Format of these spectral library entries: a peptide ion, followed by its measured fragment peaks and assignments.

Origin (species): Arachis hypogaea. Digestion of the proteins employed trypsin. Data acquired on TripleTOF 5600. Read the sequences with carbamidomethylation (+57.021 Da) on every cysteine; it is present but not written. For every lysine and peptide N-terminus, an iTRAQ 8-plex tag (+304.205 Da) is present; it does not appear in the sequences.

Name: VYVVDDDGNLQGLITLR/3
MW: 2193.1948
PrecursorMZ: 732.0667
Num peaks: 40
136.076 76 imm(Y)
143.100 23
145.104 30
175.119 51 y1
201.118 21
201.182 42
213.120 29
219.193 39
229.118 28
259.096 36
288.202 49 y2
304.167 21
305.214 44 cleaved tag
389.252 33 y3
404.282 94 b1
419.253 35
451.298 20
451.316 44
502.335 41 y4
503.350 40
532.339 20
539.350 25 a2
567.321 25
567.346 88 b2
661.397 24
666.399 58
666.425 50
672.441 100 y6
673.463 24
765.476 31 b4
782.487 23 y7-H2O
800.477 31
800.523 25
801.509 21
866.437 40
880.508 22 b5
980.494 24
1084.632 20
1110.563 21 b7
1282.635 32
Reliability: confident

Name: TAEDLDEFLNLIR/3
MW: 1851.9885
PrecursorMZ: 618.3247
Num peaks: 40
136.074 34
144.116 39
145.102 26
147.112 24
166.101 68
172.123 34
175.123 39 y1
200.143 29
201.124 34
201.179 31
219.195 27
228.135 36 internal LN
230.131 25
245.080 48 internal ED
259.089 31
288.203 31 y2
388.250 61 y6²⁺
406.254 42 b1
411.192 32
418.309 22
434.244 29
451.321 53
464.251 22
477.295 58 b2
481.253 32
481.280 44
515.335 61 y4
606.343 26 b3
628.419 49 y5
628.440 27
660.414 20
721.371 100 b4
775.494 47 y6
904.520 41 y7
904.543 24
949.449 22
949.493 61 b6
1019.547 41 y8
1078.489 25
1078.531 25 b7
Reliability: confident

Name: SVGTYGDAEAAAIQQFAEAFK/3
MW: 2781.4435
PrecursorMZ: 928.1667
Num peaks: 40
136.074 47 imm(Y)
143.103 69
145.102 43
201.087 95
201.174 36
201.186 62
219.193 100
255.082 59
259.103 43
305.208 40 cleaved tag
392.240 74 b1
451.312 100 y1
451.328 76
491.302 40
491.321 45 b2
502.267 40
598.378 64 y2
631.368 46 b4-H2O
649.394 45 b4
664.315 50
669.414 47 y3
776.399 69
798.477 39 y4
812.439 52 b5
868.480 71
869.471 66 b6
984.462 64
984.489 62 b7
1003.517 67
1016.562 60 y6
1055.517 57
1055.541 43 b8
1055.555 40
1102.589 49
1184.543 52
1184.564 50 b9
1184.584 40
1255.591 66 b10
1325.635 50
1397.651 57 b12
Reliability: confident